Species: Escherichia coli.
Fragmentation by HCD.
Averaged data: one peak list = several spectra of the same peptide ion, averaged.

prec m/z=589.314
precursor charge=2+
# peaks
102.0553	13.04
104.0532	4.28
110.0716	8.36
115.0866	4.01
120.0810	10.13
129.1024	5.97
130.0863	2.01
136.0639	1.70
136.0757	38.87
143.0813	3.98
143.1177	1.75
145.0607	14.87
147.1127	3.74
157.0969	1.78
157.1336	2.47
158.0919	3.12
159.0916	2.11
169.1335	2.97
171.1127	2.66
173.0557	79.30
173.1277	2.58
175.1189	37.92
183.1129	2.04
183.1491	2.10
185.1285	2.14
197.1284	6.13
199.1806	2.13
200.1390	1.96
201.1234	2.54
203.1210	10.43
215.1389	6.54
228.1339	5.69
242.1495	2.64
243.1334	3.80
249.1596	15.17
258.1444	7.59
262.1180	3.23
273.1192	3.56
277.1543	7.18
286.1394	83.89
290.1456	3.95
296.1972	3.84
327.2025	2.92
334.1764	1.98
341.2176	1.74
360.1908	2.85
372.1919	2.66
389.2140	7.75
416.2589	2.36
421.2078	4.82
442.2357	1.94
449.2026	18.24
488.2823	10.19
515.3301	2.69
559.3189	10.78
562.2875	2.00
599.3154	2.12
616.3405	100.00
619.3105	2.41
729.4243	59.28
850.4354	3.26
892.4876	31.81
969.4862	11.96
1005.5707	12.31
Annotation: [(102.06, "immonium E"), (136.08, "immonium Y"), (143.12, "internal LG-CO"), (145.06, "a(1)"), (158.09, "y(1)-NH3"), (171.11, "internal LG"), (173.06, "b(1)"), (175.12, "y(1)"), (228.13, "internal GAV"), (242.15, "internal LGA"), (249.16, "internal LY-CO"), (258.14, "a(2)"), (273.12, "y(2)-NH3"), (277.15, "internal LY"), (286.14, "b(2)"), (290.15, "y(2)"), (327.20, "internal GAVV"), (334.18, "internal YLG"), (341.22, "internal LGAV"), (389.21, "y(3)"), (421.21, "a(3)"), (449.20, "b(3)"), (488.28, "y(4)"), (559.32, "y(5)"), (562.29, "b(4)"), (599.32, "y(6)-NH3"), (616.34, "y(6)"), (619.31, "b(5)"), (729.42, "y(7)"), (892.49, "y(8)"), (1005.57, "y(9)")]
Candidates: {"[+43.0058]-ELYLGAVVDR": "99%"}
Modified residues: carbamylation on the N-terminus
Species: Escherichia coli
Residues the ladder does not order: none